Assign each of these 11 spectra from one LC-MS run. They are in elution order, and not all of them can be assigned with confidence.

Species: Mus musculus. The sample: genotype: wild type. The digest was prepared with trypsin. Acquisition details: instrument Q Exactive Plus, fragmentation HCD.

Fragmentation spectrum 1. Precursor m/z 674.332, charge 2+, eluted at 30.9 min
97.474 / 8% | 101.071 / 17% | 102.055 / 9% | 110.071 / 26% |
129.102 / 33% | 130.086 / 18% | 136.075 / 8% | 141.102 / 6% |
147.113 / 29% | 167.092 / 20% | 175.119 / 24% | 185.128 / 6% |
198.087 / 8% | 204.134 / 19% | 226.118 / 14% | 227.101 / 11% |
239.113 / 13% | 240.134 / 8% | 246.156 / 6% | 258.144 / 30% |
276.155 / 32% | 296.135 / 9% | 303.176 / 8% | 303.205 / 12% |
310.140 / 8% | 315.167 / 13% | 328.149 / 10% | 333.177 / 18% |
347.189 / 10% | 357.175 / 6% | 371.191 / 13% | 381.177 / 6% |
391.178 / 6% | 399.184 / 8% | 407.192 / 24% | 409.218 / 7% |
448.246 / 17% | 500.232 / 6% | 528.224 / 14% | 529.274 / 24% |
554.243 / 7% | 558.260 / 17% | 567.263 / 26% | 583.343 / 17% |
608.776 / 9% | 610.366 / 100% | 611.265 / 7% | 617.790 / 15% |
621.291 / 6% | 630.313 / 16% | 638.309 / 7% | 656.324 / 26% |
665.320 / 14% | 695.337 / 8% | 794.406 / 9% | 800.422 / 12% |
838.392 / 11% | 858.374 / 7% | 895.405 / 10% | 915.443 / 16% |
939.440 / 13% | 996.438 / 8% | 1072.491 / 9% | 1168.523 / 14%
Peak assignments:
y1-H2O+ 129.102
y2+ 276.155
y2-H2O+ 258.144
y1+ 147.113
y9++ 567.263
imm(H) 110.071
y1-NH3+ 130.086
y9-H2O++ 558.260
imm(Q) 101.071
y10++ 617.790
precursor-H2O++ 665.320
y8+ 939.440
y7+ 838.392
imm(E) 102.055
b7+ 794.406
y10-H2O++ 608.776
b9+ 1072.491
imm(Y) 136.075
b6+ 695.337
b3+ 409.218
y4+ 554.243
y3+ 391.178
Shortlist:
  ITH(+57.02)TGQVYDEK (very likely)
Monoisotopic mass: 1346.6466 Da | Cleavages seen: 9 of 10 | Protein: NADH dehydrogenase [ubiquinone] iron-sulfur protein 6, mitochondrial (Ndufs6, P52503)

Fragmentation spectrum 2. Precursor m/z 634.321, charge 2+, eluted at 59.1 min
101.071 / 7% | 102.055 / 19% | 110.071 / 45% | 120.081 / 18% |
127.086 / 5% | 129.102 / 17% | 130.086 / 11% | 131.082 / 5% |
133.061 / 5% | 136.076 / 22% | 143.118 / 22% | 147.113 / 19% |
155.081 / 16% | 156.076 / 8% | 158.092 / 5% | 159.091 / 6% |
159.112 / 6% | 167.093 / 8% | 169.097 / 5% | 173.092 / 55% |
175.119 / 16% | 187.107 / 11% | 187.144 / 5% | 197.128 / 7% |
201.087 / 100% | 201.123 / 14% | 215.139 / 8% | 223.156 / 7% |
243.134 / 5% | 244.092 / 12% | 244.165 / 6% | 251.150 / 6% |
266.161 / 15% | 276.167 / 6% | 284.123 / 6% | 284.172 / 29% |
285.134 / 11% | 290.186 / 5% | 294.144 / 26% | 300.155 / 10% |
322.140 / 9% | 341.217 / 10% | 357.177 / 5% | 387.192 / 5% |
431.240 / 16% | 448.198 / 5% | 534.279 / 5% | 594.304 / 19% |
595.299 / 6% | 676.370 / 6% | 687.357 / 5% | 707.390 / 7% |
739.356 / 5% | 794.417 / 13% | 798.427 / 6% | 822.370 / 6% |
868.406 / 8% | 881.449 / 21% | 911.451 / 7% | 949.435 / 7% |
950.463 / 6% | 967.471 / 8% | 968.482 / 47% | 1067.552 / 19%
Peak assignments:
b2+ 201.087
a2+ 173.092
y8+ 968.482
imm(H) 110.071
y2+ 284.172
imm(Y) 136.076
y7+ 881.449
y1+ 147.113
imm(E) 102.055
y9+ 1067.552
y4+ 594.304
imm(F) 120.081
y1-H2O+ 129.102
y3+ 431.240
y2-H2O+ 266.161
int. SI 201.123
y6+ 794.417
int. VS 187.107
y1-NH3+ 130.086
int. FH 285.134
b3+ 300.155
y5+ 707.390
int. VS-CO 159.112
y8-H2O+ 950.463
int. YFH 448.198
y9++ 534.279
int. VS-H2O 169.097
Shortlist:
  AEVSSSIYFHK (near certain)
Monoisotopic mass: 1266.6245 Da | Cleavages seen: 9 of 10 | Protein: G-protein coupled receptor 37-like 1 (Gpr37l1, Q99JG2)

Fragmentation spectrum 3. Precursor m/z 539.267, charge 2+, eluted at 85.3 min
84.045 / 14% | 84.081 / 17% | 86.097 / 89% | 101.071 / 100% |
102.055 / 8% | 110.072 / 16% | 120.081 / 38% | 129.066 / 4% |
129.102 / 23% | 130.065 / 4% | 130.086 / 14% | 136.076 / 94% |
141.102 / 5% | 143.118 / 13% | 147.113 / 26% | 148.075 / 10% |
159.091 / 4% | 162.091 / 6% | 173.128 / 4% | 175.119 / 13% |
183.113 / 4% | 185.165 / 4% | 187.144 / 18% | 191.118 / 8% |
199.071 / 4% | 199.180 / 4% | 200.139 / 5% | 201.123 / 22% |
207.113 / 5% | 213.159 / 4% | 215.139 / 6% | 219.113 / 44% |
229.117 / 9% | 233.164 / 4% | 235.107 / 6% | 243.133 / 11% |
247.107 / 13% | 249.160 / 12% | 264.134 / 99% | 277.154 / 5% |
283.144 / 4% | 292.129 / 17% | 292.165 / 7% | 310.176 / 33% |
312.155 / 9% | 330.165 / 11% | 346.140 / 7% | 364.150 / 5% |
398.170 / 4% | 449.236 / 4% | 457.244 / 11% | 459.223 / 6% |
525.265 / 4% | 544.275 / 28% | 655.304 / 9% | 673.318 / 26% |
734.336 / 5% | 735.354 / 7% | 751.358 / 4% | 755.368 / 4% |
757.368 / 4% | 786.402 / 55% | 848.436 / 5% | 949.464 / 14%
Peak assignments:
a1+ 101.071
a2+ 264.134
imm(Y) 136.076
imm(L/I) 86.097
y6+ 786.402
imm(F) 120.081
y2+ 310.176
y4+ 544.275
y5+ 673.318
y1+ 147.113
y1-H2O+ 129.102
imm(K-NH3) 84.081
b2+ 292.129
imm(E-H2O) 84.045
y1-NH3+ 130.086
y7+ 949.464
int. YL-CO 249.160
int. LE 243.133
int. LES 330.165
y3+ 457.244
y5-H2O+ 655.304
int. LES-H2O 312.155
imm(E) 102.055
y2-H2O+ 292.165
int. ESF-H2O 346.140
int. LE-CO 215.139
int. SF 235.107
int. YL 277.154
int. ESF 364.150
int. SF-CO 207.113
b1+ 129.066
int. SFY 398.170
Shortlist:
  (+57.02)-AYLESFYK (very likely)
Monoisotopic mass: 1076.5179 Da | Cleavages seen: 7 of 7 | Protein: V-type proton ATPase subunit d 1 (Atp6v0d1, P51863)

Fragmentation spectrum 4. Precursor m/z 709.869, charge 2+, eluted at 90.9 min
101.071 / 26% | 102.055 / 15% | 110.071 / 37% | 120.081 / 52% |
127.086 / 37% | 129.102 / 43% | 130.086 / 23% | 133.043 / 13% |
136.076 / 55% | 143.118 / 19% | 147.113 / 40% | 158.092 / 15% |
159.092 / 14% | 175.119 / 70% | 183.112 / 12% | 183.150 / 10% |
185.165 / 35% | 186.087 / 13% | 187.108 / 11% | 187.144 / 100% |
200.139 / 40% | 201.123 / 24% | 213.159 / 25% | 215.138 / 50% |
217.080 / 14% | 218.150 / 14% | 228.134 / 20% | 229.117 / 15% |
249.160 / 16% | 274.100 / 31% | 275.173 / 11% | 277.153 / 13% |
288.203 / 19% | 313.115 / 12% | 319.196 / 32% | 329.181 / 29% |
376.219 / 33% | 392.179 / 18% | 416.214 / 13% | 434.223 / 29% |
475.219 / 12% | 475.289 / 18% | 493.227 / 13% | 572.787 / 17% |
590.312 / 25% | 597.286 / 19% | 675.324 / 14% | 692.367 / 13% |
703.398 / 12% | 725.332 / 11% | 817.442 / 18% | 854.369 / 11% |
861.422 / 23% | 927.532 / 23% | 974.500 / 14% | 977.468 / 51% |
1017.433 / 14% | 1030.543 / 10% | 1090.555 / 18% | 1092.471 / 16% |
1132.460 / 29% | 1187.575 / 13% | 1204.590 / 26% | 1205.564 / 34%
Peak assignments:
a2+ 187.144
y8+ 977.468
b2+ 215.138
y1-H2O+ 129.102
y1+ 147.113
y3+ 376.219
b3+ 329.181
imm(Q) 101.071
y10+ 1204.590
y5+ 590.312
y1-NH3+ 130.086
y4+ 475.289
y7+ 817.442
y9+ 1090.555
y10-NH3+ 1187.575
imm(C(cam)) 133.043
y6+ 703.398
y2+ 275.173
Shortlist:
  TLNLC(+57.02)NIDVTQK (near certain)
Monoisotopic mass: 1417.7235 Da | Cleavages seen: 10 of 11 | Protein: V-type proton ATPase 116 kDa subunit a 1 (Atp6v0a1, Q9Z1G4)

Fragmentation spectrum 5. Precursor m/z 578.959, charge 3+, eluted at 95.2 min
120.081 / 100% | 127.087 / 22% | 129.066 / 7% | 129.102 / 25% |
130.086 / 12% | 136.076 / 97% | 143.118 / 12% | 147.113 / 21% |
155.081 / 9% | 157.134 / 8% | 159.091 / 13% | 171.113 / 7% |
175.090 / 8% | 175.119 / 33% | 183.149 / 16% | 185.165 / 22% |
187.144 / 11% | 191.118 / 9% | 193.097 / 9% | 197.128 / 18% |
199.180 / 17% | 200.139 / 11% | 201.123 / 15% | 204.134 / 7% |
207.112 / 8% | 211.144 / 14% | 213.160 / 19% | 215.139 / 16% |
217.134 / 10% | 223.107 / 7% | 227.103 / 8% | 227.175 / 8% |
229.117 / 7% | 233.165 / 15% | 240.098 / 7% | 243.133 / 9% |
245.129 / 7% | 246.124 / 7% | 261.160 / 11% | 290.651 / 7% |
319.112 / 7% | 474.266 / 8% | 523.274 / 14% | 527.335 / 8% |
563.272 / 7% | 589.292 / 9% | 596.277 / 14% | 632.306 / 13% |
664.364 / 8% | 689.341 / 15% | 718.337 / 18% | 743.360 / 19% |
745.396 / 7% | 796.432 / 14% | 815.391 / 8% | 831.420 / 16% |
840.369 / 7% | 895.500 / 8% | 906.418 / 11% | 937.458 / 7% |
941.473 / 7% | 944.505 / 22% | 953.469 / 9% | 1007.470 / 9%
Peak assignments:
imm(F) 120.081
imm(Y) 136.076
y1+ 175.119
y5+ 743.360
y6+ 906.418
a2+ 217.134
y7+ 1007.470
b2+ 245.129
y4++ 290.651
y4-NH3+ 563.272
Shortlist:
  FPLIEQTYYPNH(+57.02)R (likely)

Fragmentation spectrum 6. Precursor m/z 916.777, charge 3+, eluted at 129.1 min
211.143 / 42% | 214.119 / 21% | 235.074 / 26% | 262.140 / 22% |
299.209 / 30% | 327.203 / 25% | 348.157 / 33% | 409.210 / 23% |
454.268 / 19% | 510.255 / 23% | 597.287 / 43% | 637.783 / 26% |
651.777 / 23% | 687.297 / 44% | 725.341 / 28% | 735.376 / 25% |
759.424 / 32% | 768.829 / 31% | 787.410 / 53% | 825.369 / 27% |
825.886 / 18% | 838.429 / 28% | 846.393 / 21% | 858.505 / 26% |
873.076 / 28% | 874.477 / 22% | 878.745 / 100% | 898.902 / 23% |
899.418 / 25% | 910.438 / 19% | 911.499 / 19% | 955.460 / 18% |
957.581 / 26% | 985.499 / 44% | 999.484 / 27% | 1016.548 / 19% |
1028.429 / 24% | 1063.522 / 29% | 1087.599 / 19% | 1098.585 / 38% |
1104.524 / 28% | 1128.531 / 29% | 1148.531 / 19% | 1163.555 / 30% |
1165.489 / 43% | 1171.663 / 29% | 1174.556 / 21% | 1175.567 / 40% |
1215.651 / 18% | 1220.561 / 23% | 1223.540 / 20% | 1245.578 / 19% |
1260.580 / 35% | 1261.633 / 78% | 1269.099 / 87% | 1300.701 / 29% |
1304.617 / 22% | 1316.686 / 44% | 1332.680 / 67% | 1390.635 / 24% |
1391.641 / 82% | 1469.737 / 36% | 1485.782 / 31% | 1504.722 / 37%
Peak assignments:
y22+++ 878.745
y21++ 1269.099
y10+ 1261.633
y11+ 1332.680
y8+ 985.499
y5+ 597.287
b2+ 211.143
y9+ 1098.585
y12+ 1469.737
b11-H2O+ 1260.580
y6+ 725.341
y7+ 838.429
b14++ 825.369
y12++ 735.376
y3+ 409.210
y4+ 510.255
y20++ 1220.561
y2+ 262.140
y21+++ 846.393
precursor-H2O+++ 910.438
b16++ 955.460
Shortlist:
  IPPDC(+57.02)TTELNHHAYLFLQSTFDK at M+1 (near certain)
Monoisotopic mass: 2746.3061 Da | Cleavages seen: 14 of 22 | Protein: Mitochondrial Rho GTPase 1 (Rhot1, Q8BG51)

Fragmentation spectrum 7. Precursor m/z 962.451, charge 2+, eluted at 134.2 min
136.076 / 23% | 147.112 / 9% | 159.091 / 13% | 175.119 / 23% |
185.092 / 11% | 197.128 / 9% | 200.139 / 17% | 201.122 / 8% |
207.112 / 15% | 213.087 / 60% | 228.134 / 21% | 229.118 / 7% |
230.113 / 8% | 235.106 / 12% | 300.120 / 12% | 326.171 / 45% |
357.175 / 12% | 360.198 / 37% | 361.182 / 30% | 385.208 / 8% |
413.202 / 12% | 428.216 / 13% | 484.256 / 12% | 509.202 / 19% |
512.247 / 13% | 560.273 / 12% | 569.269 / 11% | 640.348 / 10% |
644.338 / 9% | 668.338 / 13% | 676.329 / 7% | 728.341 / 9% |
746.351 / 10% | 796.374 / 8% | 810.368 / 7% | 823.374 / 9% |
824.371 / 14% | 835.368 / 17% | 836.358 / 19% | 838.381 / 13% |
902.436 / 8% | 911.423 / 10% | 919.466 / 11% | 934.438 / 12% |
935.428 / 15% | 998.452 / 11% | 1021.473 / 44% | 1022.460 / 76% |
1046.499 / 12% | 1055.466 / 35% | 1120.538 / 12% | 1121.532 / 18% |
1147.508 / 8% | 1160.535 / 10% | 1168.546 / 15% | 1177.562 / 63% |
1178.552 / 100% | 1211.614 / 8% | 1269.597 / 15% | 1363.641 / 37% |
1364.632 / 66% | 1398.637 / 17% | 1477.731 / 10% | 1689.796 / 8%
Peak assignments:
y11+ 1178.552
y9+ 1022.460
y12+ 1364.632
int. PDL 326.171
y3+ 361.182
y1+ 175.119
y7+ 836.358
y10+ 1121.532
a2+ 207.112
y8+ 935.428
int. PDLWGV 668.338
imm(W) 159.091
b2+ 235.106
int. SPD 300.120
int. SPDL 413.202
b5+ 560.273
y11-H2O+ 1160.535
b6+ 746.351
y13+ 1477.731
b6-H2O+ 728.341
y15+ 1689.796
b8+ 902.436
y6+ 676.329
Shortlist:
  FSPDLWGVSVC(+57.02)TVDGQ(+0.98)R (very likely)
Monoisotopic mass: 1922.8833 Da | Cleavages seen: 11 of 16 | Protein: Glutaminase kidney isoform, mitochondrial (Gls, D3Z7P3)

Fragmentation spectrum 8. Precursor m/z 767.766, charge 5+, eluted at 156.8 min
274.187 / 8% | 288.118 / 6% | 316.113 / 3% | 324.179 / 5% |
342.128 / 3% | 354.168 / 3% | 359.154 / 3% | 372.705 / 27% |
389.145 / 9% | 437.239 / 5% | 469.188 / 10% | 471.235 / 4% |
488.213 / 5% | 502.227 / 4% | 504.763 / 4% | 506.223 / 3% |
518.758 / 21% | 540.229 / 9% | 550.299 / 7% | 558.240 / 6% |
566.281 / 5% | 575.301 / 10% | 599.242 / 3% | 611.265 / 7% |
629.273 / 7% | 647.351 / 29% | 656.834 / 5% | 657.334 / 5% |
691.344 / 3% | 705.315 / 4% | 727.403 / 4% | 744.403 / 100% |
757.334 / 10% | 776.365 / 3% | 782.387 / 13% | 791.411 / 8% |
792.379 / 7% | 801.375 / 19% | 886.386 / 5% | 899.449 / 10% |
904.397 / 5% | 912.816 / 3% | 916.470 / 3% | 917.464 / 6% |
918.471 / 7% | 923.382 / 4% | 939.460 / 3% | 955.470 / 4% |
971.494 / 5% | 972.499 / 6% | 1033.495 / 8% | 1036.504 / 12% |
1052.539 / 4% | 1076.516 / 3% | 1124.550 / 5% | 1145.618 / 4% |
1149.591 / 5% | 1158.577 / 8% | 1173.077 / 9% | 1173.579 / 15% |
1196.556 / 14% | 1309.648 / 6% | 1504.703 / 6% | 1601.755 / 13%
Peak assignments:
y6+ 744.403
y5+ 647.351
y6++ 372.705
y20++ M+1 1173.579
y10+ 1196.556
y20+++ 782.387
b4-H2O+ 469.188
b7+ 757.334
b5-H2O+ 540.229
y20++ 1173.077
y2+ 274.187
y9+ 1033.495
b6-H2O+ 611.265
y4+ 550.299
b6+ 629.273
y11+ 1309.648
int. TAD 288.118
b5+ 558.240
b8+ 904.397
int. EPPL 437.239
int. PPLEE 566.281
y5++ 324.179
b8-H2O+ 886.386
y19++ 1124.550
int. LGYH 471.235
int. ATAD 359.154
int. DPE 342.128
int. EDA 316.113
b3-H2O+ 354.168
Shortlist:
  EIEDAAQFATADPEPPLEELGYHIYSSDPPFEVR at M+2 (very likely)
Monoisotopic mass: 3831.7792 Da | Cleavages seen: 13 of 33 | Protein: Pyruvate dehydrogenase E1 component subunit alpha, somatic form, mitochondrial (Pdha1, P35486)

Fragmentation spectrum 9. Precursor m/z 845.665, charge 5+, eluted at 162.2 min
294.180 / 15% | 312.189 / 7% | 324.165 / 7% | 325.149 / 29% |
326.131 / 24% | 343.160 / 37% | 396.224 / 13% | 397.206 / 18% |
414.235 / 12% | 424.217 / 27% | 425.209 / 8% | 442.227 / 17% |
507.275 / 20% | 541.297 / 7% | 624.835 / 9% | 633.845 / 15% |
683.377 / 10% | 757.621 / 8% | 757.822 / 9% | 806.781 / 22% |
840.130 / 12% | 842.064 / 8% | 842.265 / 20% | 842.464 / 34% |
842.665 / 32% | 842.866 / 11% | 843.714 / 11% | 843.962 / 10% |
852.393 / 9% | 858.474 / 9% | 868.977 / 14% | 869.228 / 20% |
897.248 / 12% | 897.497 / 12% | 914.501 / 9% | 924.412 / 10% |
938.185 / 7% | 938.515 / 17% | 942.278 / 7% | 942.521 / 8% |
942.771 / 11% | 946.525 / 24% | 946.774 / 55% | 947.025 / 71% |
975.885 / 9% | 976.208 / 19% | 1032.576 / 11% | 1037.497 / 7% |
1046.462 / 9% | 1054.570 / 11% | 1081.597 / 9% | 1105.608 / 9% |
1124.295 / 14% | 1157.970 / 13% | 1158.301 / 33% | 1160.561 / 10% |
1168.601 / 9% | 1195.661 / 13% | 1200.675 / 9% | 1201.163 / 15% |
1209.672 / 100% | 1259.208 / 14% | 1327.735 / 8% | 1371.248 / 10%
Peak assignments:
y22++ 1209.672
b3+ 343.160
precursor-NH3^5 M+1 842.464
y33+++ M+1 1158.301
precursor-NH3^5 M+2 842.665
b3-H2O+ 325.149
b4-H2O+ 424.217
b3-NH3+ 326.131
y22+++ 806.781
precursor-NH3^5 842.265
y5+ 507.275
b4+ 442.227
y26+++ M+1 938.515
y22-NH3++ 1201.163
int. PTL-H2O 294.180
y32+++ 1124.295
y23++ 1259.208
y33+++ 1157.970
y34+++ 1195.661
a4+ 414.235
y29+++ 1032.576
precursor-NH3^5 M+3 842.866
y25++ 1371.248
y30+++ 1081.597
y8+ 852.393
y25+++ 914.501
y22-H2O++ 1200.675
y9+ 1046.462
b12-H2O+ 1168.601
y27+++ 975.885
precursor-H2O^5 842.064
y24++ 1327.735
int. SHV 324.165
int. PTLTGA 541.297
y26+++ 938.185
int. PTL 312.189
Shortlist:
  QVDVPTLTGAFGILASHVPTLQVLRPGLVVVH(+57.02)TEDGTTTK (long shot)

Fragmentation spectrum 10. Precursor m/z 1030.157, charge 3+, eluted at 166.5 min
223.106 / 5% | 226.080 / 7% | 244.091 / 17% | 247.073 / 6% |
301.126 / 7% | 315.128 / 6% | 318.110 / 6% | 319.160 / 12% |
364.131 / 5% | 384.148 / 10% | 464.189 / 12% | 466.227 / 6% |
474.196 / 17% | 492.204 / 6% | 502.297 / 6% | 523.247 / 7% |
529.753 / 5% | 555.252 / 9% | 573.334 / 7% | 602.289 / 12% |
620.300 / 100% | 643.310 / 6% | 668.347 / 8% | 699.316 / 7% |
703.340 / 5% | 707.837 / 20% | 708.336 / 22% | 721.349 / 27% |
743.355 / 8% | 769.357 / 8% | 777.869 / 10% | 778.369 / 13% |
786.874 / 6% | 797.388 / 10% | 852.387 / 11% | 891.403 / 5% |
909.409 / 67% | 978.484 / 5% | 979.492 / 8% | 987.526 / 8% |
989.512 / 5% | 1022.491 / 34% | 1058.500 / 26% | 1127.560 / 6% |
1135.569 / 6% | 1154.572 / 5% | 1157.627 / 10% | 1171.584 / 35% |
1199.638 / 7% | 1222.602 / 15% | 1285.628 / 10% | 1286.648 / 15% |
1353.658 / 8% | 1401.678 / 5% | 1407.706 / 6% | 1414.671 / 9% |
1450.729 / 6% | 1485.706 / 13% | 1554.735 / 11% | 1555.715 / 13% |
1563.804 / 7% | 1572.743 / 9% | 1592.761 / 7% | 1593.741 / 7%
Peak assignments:
y6+ 620.300
y9+ 909.409
b10+ 1171.584
y10+ 1022.491
y7+ 721.349
b9+ 1058.500
b12++ M+1 708.336
b12++ 707.837
int. EN 244.091
int. PGFGD 474.196
y12+ 1222.602
b13+ 1485.706
b14-H2O++ M+1 778.369
b14-NH3+ 1555.715
y3+ 319.160
y6-H2O+ 602.289
y8+ 852.387
b14-H2O+ 1554.735
b11+ 1285.628
b7+ 797.388
b14-H2O++ 777.869
b12+ 1414.671
b14+ 1572.743
y13+ 1353.658
b6+ 668.347
b13++ 743.355
y5+ 523.247
int. EN-H2O 226.080
y4+ 466.227
y11+ 1135.569
b11++ 643.310
b14++ 786.874
int. NEA 315.128
y9-H2O+ 891.403
b9++ 529.753
y7-H2O+ 703.340
Shortlist:
  GVFH(+57.02)GIENFINEASYMSILGMTPGFGDK (toss-up)
  (+57.02)-GVFHGIENFINEASYMSILGMTPGFGDK (long shot)
The doubt is over which residue is modified.

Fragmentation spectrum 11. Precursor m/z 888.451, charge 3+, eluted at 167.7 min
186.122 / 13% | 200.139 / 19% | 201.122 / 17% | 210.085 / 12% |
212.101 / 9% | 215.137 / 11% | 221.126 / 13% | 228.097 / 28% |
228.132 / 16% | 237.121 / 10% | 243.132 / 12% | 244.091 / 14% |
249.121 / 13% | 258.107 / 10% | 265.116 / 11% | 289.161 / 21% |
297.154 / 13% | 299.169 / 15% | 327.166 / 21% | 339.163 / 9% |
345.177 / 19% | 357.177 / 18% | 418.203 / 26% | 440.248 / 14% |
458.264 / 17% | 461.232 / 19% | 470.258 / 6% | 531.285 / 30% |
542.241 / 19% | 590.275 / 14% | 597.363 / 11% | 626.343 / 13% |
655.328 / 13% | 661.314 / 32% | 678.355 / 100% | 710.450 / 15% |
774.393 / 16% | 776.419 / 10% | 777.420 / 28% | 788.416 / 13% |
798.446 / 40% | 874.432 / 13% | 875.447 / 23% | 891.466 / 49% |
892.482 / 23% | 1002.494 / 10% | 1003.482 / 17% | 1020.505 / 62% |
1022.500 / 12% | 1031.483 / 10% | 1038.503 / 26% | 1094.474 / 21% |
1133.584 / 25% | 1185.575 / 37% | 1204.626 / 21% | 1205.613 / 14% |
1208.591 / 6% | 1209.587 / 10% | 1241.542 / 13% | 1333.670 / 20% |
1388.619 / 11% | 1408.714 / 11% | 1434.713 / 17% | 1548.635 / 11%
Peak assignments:
y5+ 678.355
y8+ 1020.505
y7+ 891.466
y4+ 531.285
y6+ 777.420
b3-H2O+ 228.097
y3+ 418.203
y9+ 1133.584
y2+ 289.161
y10+ 1204.626
b4-H2O+ 327.166
y11+ 1333.670
b4+ 345.177
int. LN-CO 200.139
int. ELN 357.177
int. TV 201.122
b5+ 458.264
y8-NH3+ 1003.482
y12+ 1434.713
int. LN 228.132
int. EN 244.091
b5-H2O+ 440.248
y7-NH3+ 874.432
int. EL 243.132
int. EL-CO 215.137
y8-H2O+ 1002.494
int. ELN-H2O 339.163
Shortlist:
  GSTVILN(+0.98)ELNWTEALENVFIENR at M+1 (toss-up)
  GSTVILNELN(+0.98)WTEALENVFIENR at M+1 (long shot)
Protein: Voltage-dependent calcium channel subunit alpha-2/delta-2 (Cacna2d2, Q6PHS9)